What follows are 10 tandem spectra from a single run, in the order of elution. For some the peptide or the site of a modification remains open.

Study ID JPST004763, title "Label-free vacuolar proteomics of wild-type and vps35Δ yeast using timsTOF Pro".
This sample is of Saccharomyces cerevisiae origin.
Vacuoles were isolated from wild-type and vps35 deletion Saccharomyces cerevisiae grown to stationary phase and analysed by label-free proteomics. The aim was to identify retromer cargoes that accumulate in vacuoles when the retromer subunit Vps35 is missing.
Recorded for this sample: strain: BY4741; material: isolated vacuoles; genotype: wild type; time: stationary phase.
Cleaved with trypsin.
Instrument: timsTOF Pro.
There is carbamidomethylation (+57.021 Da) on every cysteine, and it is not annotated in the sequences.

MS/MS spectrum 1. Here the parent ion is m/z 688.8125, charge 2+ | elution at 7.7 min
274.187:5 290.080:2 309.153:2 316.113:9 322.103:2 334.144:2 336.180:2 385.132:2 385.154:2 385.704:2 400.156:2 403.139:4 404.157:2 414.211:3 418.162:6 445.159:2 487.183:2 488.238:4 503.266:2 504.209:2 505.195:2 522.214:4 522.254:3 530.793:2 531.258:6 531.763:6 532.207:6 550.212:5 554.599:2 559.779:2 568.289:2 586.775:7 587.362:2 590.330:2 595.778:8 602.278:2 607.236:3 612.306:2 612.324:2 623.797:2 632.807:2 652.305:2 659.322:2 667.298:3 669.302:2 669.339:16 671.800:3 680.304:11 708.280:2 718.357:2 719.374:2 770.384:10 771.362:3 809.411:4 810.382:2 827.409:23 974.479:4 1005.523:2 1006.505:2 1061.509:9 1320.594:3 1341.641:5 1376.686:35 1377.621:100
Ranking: no peptide assigned

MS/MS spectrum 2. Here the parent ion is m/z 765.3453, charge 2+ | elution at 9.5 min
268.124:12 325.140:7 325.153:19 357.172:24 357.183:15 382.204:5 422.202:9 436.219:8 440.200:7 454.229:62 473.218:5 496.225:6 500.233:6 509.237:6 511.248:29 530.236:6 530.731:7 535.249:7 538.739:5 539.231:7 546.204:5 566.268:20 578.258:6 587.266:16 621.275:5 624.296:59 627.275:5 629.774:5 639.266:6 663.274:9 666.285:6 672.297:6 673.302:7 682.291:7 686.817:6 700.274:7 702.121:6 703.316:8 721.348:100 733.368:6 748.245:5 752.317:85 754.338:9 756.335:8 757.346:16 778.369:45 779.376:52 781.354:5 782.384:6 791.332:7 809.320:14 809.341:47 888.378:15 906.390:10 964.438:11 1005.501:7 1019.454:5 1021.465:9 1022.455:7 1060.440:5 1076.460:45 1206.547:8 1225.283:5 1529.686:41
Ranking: unknown

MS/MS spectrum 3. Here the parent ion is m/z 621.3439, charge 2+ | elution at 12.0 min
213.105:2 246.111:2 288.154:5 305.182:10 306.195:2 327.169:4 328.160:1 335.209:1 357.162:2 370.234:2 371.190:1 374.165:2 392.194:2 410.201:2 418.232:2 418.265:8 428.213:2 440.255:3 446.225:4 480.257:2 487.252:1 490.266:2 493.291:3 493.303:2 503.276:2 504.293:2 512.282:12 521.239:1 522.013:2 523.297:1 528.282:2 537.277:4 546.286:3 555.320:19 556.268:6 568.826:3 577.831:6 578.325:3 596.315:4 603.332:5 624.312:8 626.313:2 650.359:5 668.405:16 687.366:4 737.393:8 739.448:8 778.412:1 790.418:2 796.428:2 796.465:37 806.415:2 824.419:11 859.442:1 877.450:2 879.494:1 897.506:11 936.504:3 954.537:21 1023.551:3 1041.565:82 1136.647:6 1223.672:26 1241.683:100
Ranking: no reliable match

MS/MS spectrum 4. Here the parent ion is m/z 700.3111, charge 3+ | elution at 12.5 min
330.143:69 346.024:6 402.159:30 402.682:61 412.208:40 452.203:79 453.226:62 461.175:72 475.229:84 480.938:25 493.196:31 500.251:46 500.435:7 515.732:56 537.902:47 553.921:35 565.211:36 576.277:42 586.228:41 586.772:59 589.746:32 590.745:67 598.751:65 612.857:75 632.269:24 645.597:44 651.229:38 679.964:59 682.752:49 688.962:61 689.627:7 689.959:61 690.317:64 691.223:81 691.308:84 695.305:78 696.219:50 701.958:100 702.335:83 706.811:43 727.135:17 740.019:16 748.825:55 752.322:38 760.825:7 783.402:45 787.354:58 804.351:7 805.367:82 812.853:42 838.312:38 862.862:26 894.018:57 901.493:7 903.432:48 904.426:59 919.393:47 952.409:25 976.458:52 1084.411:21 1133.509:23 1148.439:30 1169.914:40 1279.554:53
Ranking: no reliable match

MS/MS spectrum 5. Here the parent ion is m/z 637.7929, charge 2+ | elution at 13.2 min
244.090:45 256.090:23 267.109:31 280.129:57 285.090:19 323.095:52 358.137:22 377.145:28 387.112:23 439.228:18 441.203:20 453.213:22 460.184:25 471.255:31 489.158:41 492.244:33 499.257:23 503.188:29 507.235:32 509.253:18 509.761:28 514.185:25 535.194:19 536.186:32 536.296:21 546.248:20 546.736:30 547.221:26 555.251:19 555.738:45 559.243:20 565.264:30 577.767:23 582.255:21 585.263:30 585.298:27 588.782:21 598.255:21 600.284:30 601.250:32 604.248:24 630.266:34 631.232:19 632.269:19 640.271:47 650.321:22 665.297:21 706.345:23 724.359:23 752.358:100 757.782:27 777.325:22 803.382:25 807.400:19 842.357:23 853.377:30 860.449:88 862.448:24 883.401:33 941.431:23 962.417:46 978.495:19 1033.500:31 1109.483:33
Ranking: none found

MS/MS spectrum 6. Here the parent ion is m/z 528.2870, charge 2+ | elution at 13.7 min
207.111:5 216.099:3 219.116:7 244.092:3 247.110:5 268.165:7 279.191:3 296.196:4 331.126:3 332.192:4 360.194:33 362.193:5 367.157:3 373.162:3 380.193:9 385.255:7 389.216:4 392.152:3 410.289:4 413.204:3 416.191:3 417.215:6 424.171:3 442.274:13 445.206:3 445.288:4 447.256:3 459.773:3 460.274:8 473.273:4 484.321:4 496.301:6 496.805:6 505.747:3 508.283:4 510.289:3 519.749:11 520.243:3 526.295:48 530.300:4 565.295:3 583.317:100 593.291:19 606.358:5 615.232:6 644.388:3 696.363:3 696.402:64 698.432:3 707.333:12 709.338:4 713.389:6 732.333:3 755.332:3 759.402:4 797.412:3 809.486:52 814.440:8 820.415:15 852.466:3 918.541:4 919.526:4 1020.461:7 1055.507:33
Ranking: unidentified

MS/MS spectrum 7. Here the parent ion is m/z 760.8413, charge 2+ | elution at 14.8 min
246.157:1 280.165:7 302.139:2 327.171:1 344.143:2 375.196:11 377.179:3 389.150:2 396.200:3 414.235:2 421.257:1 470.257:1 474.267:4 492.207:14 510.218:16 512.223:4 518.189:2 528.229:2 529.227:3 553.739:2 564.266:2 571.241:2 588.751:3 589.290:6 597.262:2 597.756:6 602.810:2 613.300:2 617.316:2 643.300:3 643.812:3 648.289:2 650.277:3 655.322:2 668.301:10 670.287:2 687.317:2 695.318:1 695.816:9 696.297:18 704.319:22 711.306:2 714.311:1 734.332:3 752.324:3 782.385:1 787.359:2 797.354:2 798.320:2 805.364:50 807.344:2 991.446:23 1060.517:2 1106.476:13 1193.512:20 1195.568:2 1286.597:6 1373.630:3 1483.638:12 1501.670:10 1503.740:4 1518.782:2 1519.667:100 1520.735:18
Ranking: not identified

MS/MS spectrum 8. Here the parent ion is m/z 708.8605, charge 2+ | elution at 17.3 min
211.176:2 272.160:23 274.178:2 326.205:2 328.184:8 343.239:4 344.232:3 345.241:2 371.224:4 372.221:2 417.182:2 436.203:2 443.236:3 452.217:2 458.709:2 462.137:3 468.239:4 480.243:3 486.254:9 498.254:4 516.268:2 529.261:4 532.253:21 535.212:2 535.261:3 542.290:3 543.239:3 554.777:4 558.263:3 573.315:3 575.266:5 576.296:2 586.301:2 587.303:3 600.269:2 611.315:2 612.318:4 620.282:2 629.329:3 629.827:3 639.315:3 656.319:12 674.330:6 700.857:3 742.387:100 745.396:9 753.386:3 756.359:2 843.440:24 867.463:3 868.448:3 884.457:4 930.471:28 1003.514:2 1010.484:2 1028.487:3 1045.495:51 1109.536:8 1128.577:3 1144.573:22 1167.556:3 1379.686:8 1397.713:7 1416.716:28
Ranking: no confident match

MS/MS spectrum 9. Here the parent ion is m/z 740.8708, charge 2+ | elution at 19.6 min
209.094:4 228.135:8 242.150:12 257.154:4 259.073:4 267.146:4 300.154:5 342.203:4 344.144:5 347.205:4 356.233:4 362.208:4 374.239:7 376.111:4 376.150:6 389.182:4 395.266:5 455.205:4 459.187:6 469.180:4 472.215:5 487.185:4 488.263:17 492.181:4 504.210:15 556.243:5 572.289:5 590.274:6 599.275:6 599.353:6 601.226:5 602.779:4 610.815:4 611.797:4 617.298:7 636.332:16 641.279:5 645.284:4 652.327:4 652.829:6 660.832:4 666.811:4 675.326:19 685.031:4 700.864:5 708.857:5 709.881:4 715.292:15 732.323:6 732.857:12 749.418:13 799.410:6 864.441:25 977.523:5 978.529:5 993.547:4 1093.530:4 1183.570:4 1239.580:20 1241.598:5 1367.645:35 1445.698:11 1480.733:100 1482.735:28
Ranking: not identified

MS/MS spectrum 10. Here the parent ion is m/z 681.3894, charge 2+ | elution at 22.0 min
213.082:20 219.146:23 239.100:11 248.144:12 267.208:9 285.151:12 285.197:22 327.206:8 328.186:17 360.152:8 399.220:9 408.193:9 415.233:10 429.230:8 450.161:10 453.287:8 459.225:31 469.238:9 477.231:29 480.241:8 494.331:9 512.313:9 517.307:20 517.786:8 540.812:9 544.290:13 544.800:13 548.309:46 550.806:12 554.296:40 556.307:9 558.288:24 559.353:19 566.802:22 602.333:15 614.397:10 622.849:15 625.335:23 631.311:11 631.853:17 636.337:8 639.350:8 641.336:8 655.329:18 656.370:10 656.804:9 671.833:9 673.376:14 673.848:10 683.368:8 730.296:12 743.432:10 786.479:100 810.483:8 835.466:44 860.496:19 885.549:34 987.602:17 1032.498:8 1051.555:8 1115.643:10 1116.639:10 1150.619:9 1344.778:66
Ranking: {"FEVSILNKLGNK": "50%", "another sequence or form": "50%"}
Peak assignments: 786.48 y7, 558.29 b5-H2O, 559.35 y5, 656.37 y6-NH3